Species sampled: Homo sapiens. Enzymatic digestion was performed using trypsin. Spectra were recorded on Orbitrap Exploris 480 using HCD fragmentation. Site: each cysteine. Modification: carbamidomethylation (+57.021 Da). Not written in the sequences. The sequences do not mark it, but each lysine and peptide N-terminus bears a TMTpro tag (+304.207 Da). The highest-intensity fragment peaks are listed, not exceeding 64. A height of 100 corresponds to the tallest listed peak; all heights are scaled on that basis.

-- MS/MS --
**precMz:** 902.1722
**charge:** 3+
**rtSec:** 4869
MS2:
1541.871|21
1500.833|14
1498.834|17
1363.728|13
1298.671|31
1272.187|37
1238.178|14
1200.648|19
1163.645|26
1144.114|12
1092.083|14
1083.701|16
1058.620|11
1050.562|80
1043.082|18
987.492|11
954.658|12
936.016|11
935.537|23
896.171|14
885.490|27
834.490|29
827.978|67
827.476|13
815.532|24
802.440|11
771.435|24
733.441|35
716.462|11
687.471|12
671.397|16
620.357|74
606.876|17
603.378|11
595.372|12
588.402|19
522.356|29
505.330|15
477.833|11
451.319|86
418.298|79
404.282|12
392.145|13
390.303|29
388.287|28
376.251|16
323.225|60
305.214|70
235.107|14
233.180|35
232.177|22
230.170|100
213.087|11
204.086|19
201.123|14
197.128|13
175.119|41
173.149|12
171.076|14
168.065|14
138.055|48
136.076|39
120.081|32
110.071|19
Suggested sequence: ISDLTTN(+0.98)LAEEEEKAK [very high]
Mods: deamidation on N7
Chemical formula: C99[13C]21H201N21[15N]6O41
Error: -1.9 ppm
Backbone bonds with an ion: 14 of 15
Fragment matches: 305.214 is cleaved tag | 390.303 is a1 | 418.298 is b1 | 451.319 is y1 | 477.833 is y3++ | 505.330 is b2 | 522.356 is y2 | 606.876 is y5++ | 620.357 is b3 | 671.397 is y6++ | 733.441 is b4 | 771.435 is y8++ | 827.978 is y9++ | 834.490 is b5 | 885.490 is y10++ | 896.171 is precursor-H2O+++ | 935.537 is b6 | 936.016 is y11++ | 954.658 is y3 | 1043.082 is y13++ | 1050.562 is b7 | 1083.701 is y4 | 1092.083 is b14++ | 1144.114 is y15++ | 1163.645 is b8 | 1363.728 is b10 | 1541.871 is y8